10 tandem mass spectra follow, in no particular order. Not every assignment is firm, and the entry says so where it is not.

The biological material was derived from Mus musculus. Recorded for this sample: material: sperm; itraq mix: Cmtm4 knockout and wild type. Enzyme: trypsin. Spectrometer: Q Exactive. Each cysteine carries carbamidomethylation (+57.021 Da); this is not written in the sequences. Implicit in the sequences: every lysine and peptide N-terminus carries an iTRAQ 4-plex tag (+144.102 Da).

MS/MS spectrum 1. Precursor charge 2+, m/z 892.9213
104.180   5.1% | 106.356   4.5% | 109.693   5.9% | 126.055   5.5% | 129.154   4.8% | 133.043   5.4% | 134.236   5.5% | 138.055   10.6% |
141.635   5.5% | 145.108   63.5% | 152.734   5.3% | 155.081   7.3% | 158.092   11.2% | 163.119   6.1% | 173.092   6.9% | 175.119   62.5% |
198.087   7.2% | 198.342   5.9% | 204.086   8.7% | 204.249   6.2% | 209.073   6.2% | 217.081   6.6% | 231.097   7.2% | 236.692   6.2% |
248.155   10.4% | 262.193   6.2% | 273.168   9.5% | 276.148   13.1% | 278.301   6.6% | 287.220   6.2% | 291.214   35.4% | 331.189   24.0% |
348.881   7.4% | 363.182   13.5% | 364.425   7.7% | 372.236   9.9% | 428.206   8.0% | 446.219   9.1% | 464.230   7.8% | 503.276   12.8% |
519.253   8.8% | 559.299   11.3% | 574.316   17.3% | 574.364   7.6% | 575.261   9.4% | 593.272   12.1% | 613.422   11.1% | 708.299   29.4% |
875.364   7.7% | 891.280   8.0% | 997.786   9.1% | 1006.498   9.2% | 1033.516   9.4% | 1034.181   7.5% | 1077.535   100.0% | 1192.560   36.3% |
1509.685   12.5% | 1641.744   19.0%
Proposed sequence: MSTEN(+0.98)ATILCNTER
ID confidence: 0.99
Elemental formula: C68[13C]3H121N20[15N]O28S2 | Explained intensity: 56%
Peak annotations: immonium C(cam) 133.04; whole tag 145.11; internal-AT-H2O 155.08; y1-NH3 158.09; internal-AT 173.09; y1 175.12; internal-TE 231.10; a1 248.16; b1 276.15; b2 363.18; b3-H2O 446.22; b3 464.23; y4 519.25; b4-H2O 575.26; b4 593.27; b5 708.30; y8 1006.50; y9 1077.54; y10 1192.56; y13 1509.69

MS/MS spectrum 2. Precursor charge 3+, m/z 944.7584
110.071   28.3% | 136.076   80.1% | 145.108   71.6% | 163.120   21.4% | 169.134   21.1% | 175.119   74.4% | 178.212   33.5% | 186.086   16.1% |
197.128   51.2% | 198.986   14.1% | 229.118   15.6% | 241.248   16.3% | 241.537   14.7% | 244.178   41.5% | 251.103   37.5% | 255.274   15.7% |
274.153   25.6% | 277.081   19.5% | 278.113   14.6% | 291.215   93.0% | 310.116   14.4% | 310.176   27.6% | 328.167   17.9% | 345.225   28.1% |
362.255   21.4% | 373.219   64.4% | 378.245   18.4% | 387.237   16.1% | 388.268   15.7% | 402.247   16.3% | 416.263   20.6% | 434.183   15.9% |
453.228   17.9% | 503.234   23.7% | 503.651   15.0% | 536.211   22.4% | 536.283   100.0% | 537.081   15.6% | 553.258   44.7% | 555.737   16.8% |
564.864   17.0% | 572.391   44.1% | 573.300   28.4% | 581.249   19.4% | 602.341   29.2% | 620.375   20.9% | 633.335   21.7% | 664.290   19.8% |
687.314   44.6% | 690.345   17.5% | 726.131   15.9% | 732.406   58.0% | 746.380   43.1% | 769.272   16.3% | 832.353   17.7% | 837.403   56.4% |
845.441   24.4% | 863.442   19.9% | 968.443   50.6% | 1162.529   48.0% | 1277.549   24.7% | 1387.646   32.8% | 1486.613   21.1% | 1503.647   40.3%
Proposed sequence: VEYPVMYSTDPEN(+0.98)GHMFNCIQR
ID confidence: 0.90
Elemental formula: C120[13C]3H182N31[15N]O39S3 | Explained intensity: 56%
Peak annotations: immonium H 110.07; immonium Y 136.08; whole tag 145.11; internal-PV-CO 169.13; y1 175.12; internal-PV 197.13; b1 244.18; internal-YS 251.10; internal-N(+0.98)GH 310.12; internal-PVM 328.17; a2 345.23; b2 373.22; y3 416.26; internal-PEN(+0.98)GH 536.21; b3 536.28; y8^2 553.26; b4 633.34; y5 690.35; b5 732.41; y6 837.40; b6-H2O 845.44; b6 863.44; y7 968.44; y9 1162.53; y10 1277.55; y12-NH3 1486.61; y12 1503.65

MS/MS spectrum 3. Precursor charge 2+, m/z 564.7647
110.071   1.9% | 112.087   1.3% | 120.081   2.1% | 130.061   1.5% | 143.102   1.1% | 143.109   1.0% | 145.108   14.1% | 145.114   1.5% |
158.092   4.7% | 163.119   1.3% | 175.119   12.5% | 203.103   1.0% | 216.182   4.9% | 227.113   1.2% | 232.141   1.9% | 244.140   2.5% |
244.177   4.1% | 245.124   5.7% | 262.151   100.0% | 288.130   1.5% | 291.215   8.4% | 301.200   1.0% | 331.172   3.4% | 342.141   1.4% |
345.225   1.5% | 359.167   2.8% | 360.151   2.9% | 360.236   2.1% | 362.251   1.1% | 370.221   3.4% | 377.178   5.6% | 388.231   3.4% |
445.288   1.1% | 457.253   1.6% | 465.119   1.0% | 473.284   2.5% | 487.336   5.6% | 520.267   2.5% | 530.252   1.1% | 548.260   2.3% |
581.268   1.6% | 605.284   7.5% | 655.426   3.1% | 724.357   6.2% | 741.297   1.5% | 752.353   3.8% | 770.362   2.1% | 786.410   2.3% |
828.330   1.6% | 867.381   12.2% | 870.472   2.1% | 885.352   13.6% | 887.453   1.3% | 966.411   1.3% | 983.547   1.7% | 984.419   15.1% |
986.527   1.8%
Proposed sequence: VGSCGFN(+0.98)SR
ID confidence: 0.99
Elemental formula: C43[13C]3H73N14[15N]O16S | Explained intensity: 76%
Peak annotations: immonium R-NH3 112.09; immonium F 120.08; whole tag 145.11; y1-NH3 158.09; y1 175.12; a1 216.18; y2-H2O 244.14; b1 244.18; y2-NH3 245.12; y2 262.15; b2 301.20; y3-H2O 359.17; y3-NH3 360.15; a3 360.24; b3-H2O 370.22; y3 377.18; b3 388.23; a4 520.27; b4-H2O 530.25; b4 548.26; y5 581.27; b5 605.28; a6 724.36; y6 741.30; b6 752.35; y7 828.33; b7 867.38; y8 885.35

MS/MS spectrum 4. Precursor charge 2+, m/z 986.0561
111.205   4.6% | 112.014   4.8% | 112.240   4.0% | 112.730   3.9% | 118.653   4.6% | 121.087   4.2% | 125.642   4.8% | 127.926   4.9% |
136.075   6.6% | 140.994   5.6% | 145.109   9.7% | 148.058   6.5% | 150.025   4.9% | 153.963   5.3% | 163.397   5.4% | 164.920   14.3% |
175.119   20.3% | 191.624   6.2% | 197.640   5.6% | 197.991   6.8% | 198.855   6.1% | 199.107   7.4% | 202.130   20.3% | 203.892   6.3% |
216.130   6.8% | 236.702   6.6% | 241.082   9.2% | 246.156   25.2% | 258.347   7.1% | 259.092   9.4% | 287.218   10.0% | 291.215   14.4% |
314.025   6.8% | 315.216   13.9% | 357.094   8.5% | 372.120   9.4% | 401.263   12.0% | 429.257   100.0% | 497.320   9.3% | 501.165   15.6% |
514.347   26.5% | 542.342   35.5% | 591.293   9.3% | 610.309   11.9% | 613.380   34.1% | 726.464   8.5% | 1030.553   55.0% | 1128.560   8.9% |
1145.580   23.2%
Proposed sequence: GLNIALVN(+0.98)GVSGELLEAR picked at isotope +1
ID confidence: 0.90
Elemental formula: C83[13C]3H148N23[15N]O28 | Explained intensity: 62%
Peak annotations: whole tag 145.11; y1 175.12; b1 202.13; y2 246.16; a2 287.22; b2 315.22; a3 401.26; b3 429.26; a4 514.35; b4 542.34; b5 613.38; b6 726.46; y10 1030.55; y11-NH3 1128.56; y11 1145.58

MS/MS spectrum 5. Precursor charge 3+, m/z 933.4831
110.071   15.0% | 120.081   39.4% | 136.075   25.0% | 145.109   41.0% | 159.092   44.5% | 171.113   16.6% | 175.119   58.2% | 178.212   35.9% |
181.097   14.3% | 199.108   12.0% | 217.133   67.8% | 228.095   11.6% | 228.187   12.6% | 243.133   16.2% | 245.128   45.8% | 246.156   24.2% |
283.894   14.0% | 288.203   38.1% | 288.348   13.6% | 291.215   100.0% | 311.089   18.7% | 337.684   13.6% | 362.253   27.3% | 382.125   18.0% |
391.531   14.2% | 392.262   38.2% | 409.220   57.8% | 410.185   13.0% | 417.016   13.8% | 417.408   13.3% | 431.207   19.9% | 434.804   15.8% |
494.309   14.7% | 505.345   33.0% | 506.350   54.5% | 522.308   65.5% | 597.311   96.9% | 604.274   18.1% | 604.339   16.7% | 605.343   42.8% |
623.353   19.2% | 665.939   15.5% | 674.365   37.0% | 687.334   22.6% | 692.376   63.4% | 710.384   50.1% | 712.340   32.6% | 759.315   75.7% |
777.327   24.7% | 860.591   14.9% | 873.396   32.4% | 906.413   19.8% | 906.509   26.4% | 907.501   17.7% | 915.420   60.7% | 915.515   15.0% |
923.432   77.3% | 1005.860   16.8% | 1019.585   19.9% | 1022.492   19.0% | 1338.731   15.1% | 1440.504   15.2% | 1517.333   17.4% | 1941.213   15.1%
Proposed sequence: TYLTSPVLEPTPFWVPNN(+0.98)GIHDR
ID confidence: 0.99
Elemental formula: C127[13C]3H192N31[15N]O37 | Explained intensity: 54%
Peak annotations: immonium H 110.07; immonium F 120.08; immonium Y 136.08; whole tag 145.11; immonium W 159.09; internal-GI 171.11; y1 175.12; internal-PT-H2O 181.10; internal-PT 199.11; internal-PF-CO 217.13; internal-LE 243.13; internal-PF 245.13; b1 246.16; b2 409.22; y3-NH3 410.19; internal-PFW 431.21; a3 494.31; b3 522.31; y5 597.31; b4-H2O 605.34; b4 623.35; b5-H2O 692.38; b5 710.38; y6 712.34; y8-NH3 906.41; b7 906.51; y8 923.43; b8 1019.59; y9 1022.49

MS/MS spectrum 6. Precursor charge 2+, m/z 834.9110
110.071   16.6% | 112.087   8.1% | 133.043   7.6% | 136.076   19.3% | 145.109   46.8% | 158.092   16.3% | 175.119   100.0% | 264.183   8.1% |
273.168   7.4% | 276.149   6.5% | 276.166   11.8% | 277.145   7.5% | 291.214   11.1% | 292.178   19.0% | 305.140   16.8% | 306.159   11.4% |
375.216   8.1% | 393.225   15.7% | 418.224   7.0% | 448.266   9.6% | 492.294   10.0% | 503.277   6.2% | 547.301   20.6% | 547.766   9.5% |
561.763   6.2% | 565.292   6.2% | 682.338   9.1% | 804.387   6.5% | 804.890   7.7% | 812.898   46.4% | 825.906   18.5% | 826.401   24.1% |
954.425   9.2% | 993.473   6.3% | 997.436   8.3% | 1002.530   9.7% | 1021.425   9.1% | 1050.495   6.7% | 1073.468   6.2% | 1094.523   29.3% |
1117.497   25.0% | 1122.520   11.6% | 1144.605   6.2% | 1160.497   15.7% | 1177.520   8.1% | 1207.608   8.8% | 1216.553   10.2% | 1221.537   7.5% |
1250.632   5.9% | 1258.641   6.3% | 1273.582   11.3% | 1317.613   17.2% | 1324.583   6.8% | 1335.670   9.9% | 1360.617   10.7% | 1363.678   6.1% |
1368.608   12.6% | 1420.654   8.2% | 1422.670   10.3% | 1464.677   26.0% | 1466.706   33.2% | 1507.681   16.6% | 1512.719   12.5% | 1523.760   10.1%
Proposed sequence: FTVYTTNELQMR + a sodium ion in place of a proton (+21.982 Da) (site open)
ID confidence: 0.90
Peak annotations: immonium R-NH3 112.09; immonium Y 136.08; whole tag 145.11; y1-NH3 158.09; y1 175.12; a1 264.18; b1 292.18; y2 306.16; b2-H2O 375.22; b2 393.23; b3 492.29; y4 547.30; parent-H2O^2 825.91; parent-NH3^2 826.40; y8-NH3 997.44; a8 1094.52; b8 1122.52; y9-NH3 1160.50; y9 1177.52; y11-NH3 1360.62

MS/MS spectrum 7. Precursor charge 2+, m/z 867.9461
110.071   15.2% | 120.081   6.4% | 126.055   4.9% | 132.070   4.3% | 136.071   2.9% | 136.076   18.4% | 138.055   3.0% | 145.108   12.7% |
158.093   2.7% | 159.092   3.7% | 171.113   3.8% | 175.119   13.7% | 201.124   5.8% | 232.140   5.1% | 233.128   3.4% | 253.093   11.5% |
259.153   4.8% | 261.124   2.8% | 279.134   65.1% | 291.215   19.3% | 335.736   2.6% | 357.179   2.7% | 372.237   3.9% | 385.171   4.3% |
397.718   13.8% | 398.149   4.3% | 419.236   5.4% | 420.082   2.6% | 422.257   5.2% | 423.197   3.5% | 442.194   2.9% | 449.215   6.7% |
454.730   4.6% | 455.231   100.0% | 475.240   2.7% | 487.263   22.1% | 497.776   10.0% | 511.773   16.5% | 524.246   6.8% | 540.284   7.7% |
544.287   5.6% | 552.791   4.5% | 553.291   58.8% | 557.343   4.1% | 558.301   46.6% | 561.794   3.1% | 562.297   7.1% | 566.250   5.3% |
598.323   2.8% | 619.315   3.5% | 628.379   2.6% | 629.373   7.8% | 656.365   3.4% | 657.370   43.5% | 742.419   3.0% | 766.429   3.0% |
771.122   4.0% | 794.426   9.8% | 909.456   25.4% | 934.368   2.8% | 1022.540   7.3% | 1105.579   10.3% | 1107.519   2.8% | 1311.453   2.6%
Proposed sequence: NLDAVHDITVAYPY
ID confidence: 0.99
Elemental formula: C77[13C]3H119N18[15N]O24 | Explained intensity: 72%
Peak annotations: immonium H 110.07; immonium Y 136.08; whole tag 145.11; internal-AV 171.11; internal-TV 201.12; internal-HD 253.09; b1 259.15; y2-H2O 261.12; y2 279.13; b2 372.24; internal-DAVH 423.20; y3 442.19; b7^2 455.23; b3 487.26; b8^2 511.77; b9-H2O^2 553.29; b4 558.30; b9^2 562.30; a5 629.37; b5 657.37; a6 766.43; b6 794.43; b7 909.46; b8 1022.54; b9-H2O 1105.58

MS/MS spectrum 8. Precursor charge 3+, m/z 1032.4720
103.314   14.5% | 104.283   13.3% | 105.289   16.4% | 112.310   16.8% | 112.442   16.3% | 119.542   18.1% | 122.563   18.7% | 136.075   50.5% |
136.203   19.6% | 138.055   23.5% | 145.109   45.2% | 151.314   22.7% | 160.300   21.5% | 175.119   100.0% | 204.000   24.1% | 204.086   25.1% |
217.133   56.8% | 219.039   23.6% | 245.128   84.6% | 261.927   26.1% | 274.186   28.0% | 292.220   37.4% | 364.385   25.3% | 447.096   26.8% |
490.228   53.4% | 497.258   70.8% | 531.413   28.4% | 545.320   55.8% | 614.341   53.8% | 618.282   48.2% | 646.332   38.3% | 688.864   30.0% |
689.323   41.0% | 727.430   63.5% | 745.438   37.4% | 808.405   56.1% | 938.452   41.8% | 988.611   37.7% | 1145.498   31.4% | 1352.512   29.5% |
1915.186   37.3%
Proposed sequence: TEDQACGGSLPFYPFVEDEPVDQGHR picked at isotope +1
ID confidence: 0.60
Peak annotations: immonium Y 136.08; whole tag 145.11; y1 175.12; b3 490.23; y4 497.26; b4 618.28; b5 689.32; y7 808.41; b10-H2O 1145.50

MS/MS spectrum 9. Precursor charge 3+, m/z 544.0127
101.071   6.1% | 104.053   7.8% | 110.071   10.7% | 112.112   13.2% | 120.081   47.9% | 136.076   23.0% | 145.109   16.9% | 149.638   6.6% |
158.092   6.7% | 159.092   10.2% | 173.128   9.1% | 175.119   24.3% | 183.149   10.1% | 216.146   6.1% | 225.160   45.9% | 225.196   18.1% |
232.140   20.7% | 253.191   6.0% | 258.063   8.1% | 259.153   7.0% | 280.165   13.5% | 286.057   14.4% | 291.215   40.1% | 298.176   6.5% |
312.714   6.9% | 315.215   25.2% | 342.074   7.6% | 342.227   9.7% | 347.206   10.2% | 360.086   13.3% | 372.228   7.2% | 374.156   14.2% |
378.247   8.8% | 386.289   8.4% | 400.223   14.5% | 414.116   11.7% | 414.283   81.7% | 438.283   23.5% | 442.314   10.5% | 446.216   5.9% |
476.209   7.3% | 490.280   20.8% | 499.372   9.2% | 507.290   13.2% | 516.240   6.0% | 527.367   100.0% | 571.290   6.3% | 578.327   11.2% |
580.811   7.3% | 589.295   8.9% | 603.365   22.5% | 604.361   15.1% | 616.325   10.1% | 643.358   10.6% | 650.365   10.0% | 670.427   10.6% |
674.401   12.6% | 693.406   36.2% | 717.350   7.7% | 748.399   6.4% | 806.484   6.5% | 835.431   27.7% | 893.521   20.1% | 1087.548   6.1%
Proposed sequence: AVVLPISLATT(-18.01)FK
ID confidence: 0.45
Lower-ranked matches: AVVLPISLAT(-18.01)TFK (prob. 0.45)
Peak annotations under the best match: immonium F 120.08; whole tag 145.11; b1 216.15; internal-PIS-H2O 280.17; y1 291.22; internal-PIS 298.18; b2 315.22; y5^2 347.21; a3 386.29; b3 414.28; y2 438.28; a4 499.37; b4 527.37; y4-H2O 604.36; y5 693.41; y6 806.48; y7 893.52

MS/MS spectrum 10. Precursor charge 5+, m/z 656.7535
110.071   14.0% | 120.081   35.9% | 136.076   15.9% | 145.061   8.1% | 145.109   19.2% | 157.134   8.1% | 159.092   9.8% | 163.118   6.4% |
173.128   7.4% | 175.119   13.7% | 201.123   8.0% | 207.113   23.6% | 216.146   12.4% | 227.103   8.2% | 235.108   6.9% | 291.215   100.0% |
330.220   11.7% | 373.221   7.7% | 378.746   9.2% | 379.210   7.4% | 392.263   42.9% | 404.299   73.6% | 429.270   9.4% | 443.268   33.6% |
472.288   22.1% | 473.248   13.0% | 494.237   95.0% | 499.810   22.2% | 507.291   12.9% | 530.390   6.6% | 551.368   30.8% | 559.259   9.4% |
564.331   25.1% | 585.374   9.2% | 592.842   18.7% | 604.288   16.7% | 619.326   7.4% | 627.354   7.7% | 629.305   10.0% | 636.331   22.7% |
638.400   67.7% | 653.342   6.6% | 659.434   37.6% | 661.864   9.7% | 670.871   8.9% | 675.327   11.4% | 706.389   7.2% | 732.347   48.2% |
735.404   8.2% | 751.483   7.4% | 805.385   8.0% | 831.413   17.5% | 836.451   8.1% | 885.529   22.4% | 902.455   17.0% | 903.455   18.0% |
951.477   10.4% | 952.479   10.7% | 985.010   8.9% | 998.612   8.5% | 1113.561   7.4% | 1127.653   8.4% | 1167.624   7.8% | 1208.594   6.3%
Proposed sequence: KIEPELEGSSAVTSHDSSTN(+0.98)GLISFIK
ID confidence: 0.75
Lower-ranked matches: KIEPELEGSSAVTSHDSSTNGLISFIK picked at isotope +1 (prob. 0.15)
Peak annotations under the best match: immonium H 110.07; immonium F 120.08; internal-GS 145.06; whole tag 145.11; internal-VT-CO 173.13; internal-VT 201.12; internal-SF-CO 207.11; internal-EP 227.10; internal-SF 235.11; y1 291.22; b3^2 330.22; b4^2 378.75; y2 404.30; b5^2 443.27; b6^2 499.81; b2 530.39; y3 551.37; b7^2 564.33; b8^2 592.84; b9-H2O^2 627.35; y4 638.40; parent-NH3^5 653.34; b3 659.43; b10-H2O^2 670.87; b11-H2O^2 706.39; y5 751.48; b5 885.53; b16^2 985.01; b6 998.61; b19-H2O^2 1113.56; b7 1127.65; b21^2 1208.59